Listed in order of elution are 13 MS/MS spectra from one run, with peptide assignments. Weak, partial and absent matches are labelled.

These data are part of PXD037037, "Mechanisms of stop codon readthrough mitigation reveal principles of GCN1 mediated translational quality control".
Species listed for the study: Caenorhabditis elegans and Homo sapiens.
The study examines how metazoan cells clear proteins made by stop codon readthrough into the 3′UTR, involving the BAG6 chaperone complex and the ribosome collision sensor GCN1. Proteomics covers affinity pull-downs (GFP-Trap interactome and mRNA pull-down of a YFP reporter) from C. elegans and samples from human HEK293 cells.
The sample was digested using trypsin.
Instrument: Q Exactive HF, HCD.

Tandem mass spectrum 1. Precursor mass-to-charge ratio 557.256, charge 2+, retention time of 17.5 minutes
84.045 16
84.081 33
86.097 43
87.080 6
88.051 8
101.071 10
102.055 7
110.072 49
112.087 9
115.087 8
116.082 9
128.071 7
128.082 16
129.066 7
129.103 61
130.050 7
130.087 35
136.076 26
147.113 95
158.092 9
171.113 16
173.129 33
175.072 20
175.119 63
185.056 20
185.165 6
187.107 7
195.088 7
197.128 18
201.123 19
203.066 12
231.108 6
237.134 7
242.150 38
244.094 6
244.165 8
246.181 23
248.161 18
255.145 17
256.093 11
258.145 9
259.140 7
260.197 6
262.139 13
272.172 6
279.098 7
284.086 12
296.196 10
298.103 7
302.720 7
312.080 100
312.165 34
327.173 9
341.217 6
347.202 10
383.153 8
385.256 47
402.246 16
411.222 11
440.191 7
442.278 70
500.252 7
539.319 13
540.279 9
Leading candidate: not identified

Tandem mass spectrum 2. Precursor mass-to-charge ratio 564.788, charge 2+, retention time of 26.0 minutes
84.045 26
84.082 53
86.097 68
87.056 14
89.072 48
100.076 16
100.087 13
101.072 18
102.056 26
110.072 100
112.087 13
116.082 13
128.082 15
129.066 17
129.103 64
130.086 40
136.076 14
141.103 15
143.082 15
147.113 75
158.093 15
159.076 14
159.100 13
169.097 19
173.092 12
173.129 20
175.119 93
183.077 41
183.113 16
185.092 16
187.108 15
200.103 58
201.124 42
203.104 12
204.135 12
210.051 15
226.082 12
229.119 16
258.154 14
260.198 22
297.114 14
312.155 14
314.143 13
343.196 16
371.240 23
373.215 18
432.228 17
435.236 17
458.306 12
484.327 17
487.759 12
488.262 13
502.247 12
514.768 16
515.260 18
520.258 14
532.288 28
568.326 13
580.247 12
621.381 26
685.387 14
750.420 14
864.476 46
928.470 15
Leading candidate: AQNEHLLM[Oxidation]R selected as M+1 (98%)
Protein: Pre-mRNA-splicing factor SPF27 (bcas-2, Q22417)
Matched peaks:
y1 175.119
y3 435.236
y5 685.387
y5(2+) 343.196
y7 928.470
b2 200.103
b3 314.143
b5 580.247
y1-17 158.093
y3-64 371.240
y4-64 484.327
y5-64 621.381
y7-64 864.476
y8-17(2+) 520.258
b2-17 183.077
p-64(2+) 532.288
imm E-18 84.045
imm L/I 86.097
imm N 87.056
imm Q 101.072
imm E 102.056
imm H 110.072
imm R-17 112.087

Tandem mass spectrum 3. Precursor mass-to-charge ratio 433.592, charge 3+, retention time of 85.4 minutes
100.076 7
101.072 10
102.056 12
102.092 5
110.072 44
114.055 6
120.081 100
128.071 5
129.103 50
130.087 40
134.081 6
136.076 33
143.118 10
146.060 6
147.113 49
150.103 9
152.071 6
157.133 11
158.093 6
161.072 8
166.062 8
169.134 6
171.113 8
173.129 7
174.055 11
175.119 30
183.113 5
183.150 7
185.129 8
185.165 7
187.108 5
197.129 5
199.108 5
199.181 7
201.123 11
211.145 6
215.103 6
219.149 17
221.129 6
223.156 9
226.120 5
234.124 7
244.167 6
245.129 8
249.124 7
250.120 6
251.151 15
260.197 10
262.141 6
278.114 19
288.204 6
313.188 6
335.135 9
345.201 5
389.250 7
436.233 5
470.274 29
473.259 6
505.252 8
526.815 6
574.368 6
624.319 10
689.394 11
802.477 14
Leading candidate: FVIHIDK[Carbamidomethyl]ITR (75%)
Matched peaks:
y1 175.119
y3 389.250
y4 574.368
y5 689.394
y5(2+) 345.201
y6 802.477
y7(2+) 470.274
y8(2+) 526.815
y1-17 158.093
a2 219.149
imm H 110.072
imm F 120.081

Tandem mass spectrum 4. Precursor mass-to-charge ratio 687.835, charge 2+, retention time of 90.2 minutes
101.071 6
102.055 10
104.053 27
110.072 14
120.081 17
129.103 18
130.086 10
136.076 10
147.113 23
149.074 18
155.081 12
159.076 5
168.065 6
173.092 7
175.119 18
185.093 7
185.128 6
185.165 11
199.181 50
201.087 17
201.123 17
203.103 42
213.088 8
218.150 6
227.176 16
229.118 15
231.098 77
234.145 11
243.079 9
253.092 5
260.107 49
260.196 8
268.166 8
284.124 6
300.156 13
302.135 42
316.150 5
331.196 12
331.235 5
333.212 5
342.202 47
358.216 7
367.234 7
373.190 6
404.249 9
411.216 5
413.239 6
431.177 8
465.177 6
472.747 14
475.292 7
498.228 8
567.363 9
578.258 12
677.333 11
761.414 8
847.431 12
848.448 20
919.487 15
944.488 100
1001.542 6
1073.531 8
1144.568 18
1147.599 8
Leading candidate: none found

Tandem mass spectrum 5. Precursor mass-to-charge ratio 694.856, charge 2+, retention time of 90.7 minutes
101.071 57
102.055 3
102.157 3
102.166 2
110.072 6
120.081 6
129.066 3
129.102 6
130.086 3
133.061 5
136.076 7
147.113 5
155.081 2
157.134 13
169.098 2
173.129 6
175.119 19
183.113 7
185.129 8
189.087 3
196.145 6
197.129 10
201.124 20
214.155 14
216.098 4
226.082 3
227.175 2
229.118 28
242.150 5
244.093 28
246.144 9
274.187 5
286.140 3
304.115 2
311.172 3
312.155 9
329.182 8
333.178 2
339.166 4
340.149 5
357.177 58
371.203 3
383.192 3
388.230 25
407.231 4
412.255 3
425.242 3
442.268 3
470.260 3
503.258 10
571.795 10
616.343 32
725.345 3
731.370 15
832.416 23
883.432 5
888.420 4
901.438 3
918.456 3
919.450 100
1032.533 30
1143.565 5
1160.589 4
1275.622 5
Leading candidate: LDQISTDLN[Deamidated]NVR (99%)
Protein: Oligomycin sensitivity conferral protein (atp-3, Q7JNG1)
Matched peaks:
y1 175.119
y2 274.187
y3 388.230
y4 503.258
y5 616.343
y6 731.370
y7 832.416
y8 919.450
y9 1032.533
y10 1160.589
y11 1275.622
b2 229.118
b3 357.177
b4 470.260
y3-17 371.203
y8-18 901.438
y10-17 1143.565
y10-18(2+) 571.795
b3-18 339.166
b3-17 340.149
a2 201.124
a3 329.182
a4 442.268
internal ST 189.087
internal QI-28 214.155
internal DQ-28 216.098
internal QI 242.150
internal DQ 244.093
internal STD 304.115
imm Q 101.071

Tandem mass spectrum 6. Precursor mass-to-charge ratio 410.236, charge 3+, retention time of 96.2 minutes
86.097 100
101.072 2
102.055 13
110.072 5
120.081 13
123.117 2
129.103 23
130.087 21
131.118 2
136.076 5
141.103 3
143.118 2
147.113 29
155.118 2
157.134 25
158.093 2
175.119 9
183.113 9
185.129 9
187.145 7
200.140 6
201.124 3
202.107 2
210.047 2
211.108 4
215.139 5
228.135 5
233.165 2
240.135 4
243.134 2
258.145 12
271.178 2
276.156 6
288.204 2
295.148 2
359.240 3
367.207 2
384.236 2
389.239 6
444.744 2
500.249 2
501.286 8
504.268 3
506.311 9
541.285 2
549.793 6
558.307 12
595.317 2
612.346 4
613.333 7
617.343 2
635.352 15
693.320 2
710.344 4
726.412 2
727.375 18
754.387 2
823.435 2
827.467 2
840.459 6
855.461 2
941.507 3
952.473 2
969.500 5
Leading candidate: LNIRLN[Deamidated]DLEK (90%)
Protein: Ribosomal Protein, Small subunit (rps-15a, O17218)
Matched peaks:
y1 147.113
y2 276.156
y3 389.239
y4 504.268
y7(2+) 444.744
y8(2+) 501.286
y9(2+) 558.307
b2 228.135
b7 840.459
y1-18 129.103
y1-17 130.087
y2-18 258.145
y9-17(2+) 549.793
b2-17 211.108
b7-17 823.435
a2 200.140
internal LE-28 215.139
internal LE 243.134
internal NIR 384.236
internal RLN[Deamidated]D 500.249
imm L/I 86.097
imm E 102.055

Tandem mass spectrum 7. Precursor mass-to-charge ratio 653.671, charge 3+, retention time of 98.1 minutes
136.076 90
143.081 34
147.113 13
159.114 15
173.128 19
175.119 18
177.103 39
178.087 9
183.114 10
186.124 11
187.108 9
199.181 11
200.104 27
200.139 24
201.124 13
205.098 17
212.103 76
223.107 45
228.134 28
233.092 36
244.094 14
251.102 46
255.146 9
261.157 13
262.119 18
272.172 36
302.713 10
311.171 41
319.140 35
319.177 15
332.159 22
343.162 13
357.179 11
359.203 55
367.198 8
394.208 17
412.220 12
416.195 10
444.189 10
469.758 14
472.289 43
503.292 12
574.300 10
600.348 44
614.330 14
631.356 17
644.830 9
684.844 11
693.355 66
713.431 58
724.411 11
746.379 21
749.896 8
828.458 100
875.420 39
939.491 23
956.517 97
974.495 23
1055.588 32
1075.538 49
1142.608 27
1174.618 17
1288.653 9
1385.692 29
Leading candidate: AAGFNLPNVTVEDQGK[Carbamidomethyl]NK (70%)
Matched peaks:
y1 147.113
y2 261.157
y4 503.292
y5 631.356
y6 746.379
y7 875.420
y8 974.495
y9 1075.538
y10 1174.618
y11 1288.653
y11(2+) 644.830
y12 1385.692
y12(2+) 693.355
y13(2+) 749.896
b2 143.081
b3 200.104
b6 574.300
y5-17 614.330
y12-17(2+) 684.844
b5-17 444.189
internal PNV 311.171
internal GFN 319.140
internal PNVT 412.220

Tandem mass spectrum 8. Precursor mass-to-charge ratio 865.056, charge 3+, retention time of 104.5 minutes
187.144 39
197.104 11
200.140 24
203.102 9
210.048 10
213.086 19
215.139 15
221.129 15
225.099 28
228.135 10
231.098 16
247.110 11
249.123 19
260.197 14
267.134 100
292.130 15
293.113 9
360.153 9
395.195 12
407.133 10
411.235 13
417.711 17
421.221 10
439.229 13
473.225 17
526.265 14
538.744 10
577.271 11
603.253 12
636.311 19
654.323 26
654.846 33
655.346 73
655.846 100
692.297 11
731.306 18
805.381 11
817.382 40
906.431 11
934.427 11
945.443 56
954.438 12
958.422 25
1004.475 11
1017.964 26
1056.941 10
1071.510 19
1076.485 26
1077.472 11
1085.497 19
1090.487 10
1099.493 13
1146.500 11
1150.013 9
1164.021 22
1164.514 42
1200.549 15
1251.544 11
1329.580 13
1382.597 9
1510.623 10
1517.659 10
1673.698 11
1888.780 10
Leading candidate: TISHSQYQMSTEEIDRQYETF (99%)
Matched peaks:
y2 267.134
y7 958.422
y8 1071.510
y9 1200.549
y10 1329.580
y12 1517.659
y18(2+) 1146.500
b2 215.139
b4 439.229
b5 526.265
b6 654.323
b7 817.382
b8 945.443
b8(2+) 473.225
b9 1076.485
b9(2+) 538.744
b17(2+) 1017.964
b18(2+) 1099.493
b19(2+) 1164.021
y2-18 249.123
b4-18 421.221
b6-18 636.311
b18-18(2+) 1090.487
a2 187.144
a4 411.235
internal SH-28 197.104
internal TE-28 203.102
internal TE-18 213.086
internal SH 225.099
internal TE 231.098
internal QY 292.130
internal YE 293.113
internal RQYE 577.271
b19(2+)+i 1164.514

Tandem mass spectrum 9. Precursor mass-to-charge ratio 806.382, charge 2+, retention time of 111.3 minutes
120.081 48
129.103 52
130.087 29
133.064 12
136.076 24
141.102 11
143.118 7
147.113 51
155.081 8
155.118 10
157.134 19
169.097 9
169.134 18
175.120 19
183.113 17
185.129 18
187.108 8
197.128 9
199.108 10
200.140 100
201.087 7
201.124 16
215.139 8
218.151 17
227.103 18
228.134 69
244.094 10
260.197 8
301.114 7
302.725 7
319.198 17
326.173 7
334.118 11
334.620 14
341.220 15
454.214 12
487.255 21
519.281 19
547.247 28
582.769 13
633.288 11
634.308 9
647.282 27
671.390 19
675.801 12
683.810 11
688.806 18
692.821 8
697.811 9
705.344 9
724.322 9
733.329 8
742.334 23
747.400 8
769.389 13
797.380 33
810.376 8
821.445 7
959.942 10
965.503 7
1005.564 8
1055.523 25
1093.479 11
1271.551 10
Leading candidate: NILSAVGVDADAETAK plus a calcium ion in place of two protons (+37.947 Da), site not determined (90%)
Protein: Large ribosomal subunit protein P2 (rplp-2.2, Q9U1X9)
Matched peaks:
y1 147.113
y2 218.151
y3 319.198
y5 519.281
y6 634.308
y7 705.344
y13 1271.551
y14(2+) 692.821
b2 228.134
b3 341.220
b11 1093.479
y1-18 129.103
y1-17 130.087
y2-17 201.124
y14-18(2+) 683.810
a2 200.140
p-18(2+) 797.380

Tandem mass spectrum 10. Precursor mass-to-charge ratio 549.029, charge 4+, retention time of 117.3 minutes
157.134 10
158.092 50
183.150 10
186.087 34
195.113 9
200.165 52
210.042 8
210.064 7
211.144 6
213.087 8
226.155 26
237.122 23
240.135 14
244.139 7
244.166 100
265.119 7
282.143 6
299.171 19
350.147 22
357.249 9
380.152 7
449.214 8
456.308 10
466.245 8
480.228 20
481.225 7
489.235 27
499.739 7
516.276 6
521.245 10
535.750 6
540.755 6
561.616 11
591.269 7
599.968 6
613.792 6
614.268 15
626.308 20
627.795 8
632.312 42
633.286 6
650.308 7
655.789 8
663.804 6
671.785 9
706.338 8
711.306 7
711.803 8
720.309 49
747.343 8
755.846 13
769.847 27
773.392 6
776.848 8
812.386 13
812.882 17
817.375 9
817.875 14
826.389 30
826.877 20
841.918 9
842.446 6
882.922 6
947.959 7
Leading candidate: NALPDHVQIVEPQEEVLPK, carrying a calcium ion in place of two protons (+37.947 Da) at an undetermined site (90%)
Protein: Small ribosomal subunit protein uS3 (rps-3, P48152)
Matched peaks:
y2 244.166
y3 357.249
y7 842.446
y13(2+) 773.392
y14(2+) 841.918
y14(3+) 561.616
y15(3+) 599.968
y16(2+) 947.959
y16(3+) 632.312
b2 186.087
b3 299.171
b11(2+) 627.795
y2-18 226.155
b3-17 282.143
a2 158.092
internal PDH 350.147
internal IVE[Cation:Ca] 380.152
internal PDHV 449.214

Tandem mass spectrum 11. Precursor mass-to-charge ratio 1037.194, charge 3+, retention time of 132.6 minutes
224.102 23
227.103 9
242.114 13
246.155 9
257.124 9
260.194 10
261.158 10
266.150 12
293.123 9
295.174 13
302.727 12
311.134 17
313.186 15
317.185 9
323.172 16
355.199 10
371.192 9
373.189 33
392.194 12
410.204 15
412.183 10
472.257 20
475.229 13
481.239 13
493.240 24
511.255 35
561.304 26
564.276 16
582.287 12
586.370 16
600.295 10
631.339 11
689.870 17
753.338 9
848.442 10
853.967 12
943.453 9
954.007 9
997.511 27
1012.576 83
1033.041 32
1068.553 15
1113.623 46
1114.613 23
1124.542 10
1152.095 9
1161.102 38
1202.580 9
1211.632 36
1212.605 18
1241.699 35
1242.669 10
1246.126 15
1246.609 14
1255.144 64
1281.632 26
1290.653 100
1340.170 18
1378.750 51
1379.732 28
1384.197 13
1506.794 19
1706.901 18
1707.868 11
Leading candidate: TSGPSVASTGQAASAESLQHQTPSLENLLAR selected as M+1 (99%)
Protein: E3 ubiquitin-protein ligase hecd-1 (hecd-1, V6CLA2)
Matched peaks:
y2 246.155
y5 586.370
y9 1012.576
y10 1113.623
y11 1241.699
y12 1378.750
y12(2+) 689.870
y13 1506.794
y15 1706.901
y15(2+) 853.967
y17(2+) 954.007
y18(2+) 997.511
y19(2+) 1033.041
y20(2+) 1068.553
y22(2+) 1161.102
y23(2+) 1211.632
y24(2+) 1255.144
y25(2+) 1290.653
y26(2+) 1340.170
b7 600.295
b14 1202.580
y22-18(2+) 1152.095
y24-18(2+) 1246.126
y24-17(2+) 1246.609
y25-18(2+) 1281.632
b5-18 412.183
b6-18 511.255
b7-18 582.287
internal SGP-18 224.102
internal SGP 242.114
internal GQA 257.124
internal PSVA 355.199

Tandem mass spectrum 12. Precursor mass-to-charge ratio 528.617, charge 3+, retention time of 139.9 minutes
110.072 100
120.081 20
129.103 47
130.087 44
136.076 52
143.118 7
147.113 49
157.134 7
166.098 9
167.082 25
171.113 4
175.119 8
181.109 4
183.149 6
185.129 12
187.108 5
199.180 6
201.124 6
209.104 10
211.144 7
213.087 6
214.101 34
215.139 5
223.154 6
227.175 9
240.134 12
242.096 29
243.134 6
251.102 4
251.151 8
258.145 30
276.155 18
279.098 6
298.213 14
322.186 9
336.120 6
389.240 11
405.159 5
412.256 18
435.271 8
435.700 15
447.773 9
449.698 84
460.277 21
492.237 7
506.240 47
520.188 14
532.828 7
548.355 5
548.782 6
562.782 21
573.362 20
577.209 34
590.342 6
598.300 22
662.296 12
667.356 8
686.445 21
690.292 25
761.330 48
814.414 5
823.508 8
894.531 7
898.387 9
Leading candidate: QMYD[Dehydrated]GIAHLIALEK (65%)
Matched peaks:
y1 147.113
y2 276.155
y3 389.240
y4 460.277
y5 573.362
y6 686.445
y7 823.508
y7(2+) 412.256
y8(2+) 447.773
y10(2+) 532.828
b4 520.188
b5 577.209
b6 690.292
b7 761.330
b8 898.387
b8(2+) 449.698
b9(2+) 506.240
b10(2+) 562.782
b11(2+) 598.300
y1-18 129.103
y1-17 130.087
y2-18 258.145
b2-18 242.096
b3-18 405.159
a6 662.296
internal GI-28 143.118
internal IA-28 157.134
internal GI 171.113
internal AH-28 181.109
internal IA 185.129
internal LI-28 199.180
internal AH 209.104
internal LE-28 215.139
internal HL-28 223.154
internal LI 227.175
internal LE 243.134
internal HL 251.151
internal LIA 298.213
internal IAH 322.186
internal IAHL 435.271
imm H 110.072
imm Y 136.076

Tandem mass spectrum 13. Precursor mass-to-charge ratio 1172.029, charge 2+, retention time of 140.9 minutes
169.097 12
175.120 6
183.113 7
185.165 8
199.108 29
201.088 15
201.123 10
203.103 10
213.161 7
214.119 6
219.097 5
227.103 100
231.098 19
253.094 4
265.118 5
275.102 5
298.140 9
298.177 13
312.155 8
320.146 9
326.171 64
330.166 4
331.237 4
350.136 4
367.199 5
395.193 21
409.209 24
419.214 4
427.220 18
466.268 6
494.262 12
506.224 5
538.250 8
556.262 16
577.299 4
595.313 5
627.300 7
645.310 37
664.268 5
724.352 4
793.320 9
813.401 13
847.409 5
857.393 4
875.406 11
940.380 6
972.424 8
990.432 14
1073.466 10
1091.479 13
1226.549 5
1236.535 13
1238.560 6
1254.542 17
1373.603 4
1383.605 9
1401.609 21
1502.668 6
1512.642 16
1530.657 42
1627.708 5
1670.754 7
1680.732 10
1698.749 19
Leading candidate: EYGLQFHDTYFEPAPEVTEA (99%)
Protein: Cytochrome b-c1 complex subunit 7 (CELE_T02H6.11, Q9N5E4)
Matched peaks:
y2 219.097
y3 320.146
y4 419.214
y6 645.310
y8 813.401
b3 350.136
b7 875.406
b8 990.432
b9 1091.479
b10 1254.542
b11 1401.609
b12 1530.657
b13 1627.708
b14 1698.749
y2-18 201.088
y6-18 627.300
b2-18 275.102
b7-18 857.393
b8-18 972.424
b9-18 1073.466
b10-18 1236.535
b11-18 1383.605
b12-18 1512.642
b14-18 1680.732
a2 265.118
a7 847.409
a10 1226.549
a12 1502.668
a14 1670.754
internal EPA 298.140
internal EVT-18 312.155
internal PEV 326.171
internal EVT 330.166
internal EPAP 395.193
internal PEVT 427.220
internal PAPEV 494.262
internal PEVTE 556.262
internal PAPEVT 595.313